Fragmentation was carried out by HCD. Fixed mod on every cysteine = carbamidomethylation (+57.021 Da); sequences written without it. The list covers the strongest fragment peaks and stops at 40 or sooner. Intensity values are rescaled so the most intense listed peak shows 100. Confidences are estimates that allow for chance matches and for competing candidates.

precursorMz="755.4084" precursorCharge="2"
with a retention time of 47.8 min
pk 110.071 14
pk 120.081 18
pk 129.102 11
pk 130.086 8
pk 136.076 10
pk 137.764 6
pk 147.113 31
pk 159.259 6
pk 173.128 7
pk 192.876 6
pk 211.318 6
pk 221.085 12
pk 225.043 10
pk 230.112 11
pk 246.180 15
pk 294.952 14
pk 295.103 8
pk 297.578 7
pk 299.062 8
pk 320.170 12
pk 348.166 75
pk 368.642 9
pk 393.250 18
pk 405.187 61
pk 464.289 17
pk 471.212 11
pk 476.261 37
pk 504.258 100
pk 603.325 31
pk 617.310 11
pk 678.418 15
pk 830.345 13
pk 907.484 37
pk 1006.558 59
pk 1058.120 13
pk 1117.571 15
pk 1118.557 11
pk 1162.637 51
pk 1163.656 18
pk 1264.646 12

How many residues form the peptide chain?
The peptide has 14 residues.

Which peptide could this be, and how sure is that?
(-17.03)-QVHGVVNDTIAFVK
Chance of being right: 99%

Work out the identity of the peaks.
147.113: y1
246.180: y2
393.250: y3
464.289: y4
678.418: y6
907.484: y8
1006.558: y9
1162.637: y11
348.166: b3
405.187: b4
504.258: b5
603.325: b6
1117.571: b11
1264.646: b12
129.102: y1-H2O
130.086: y1-NH3
320.170: a3
476.261: a5
110.071: Imm-H
120.081: Imm-F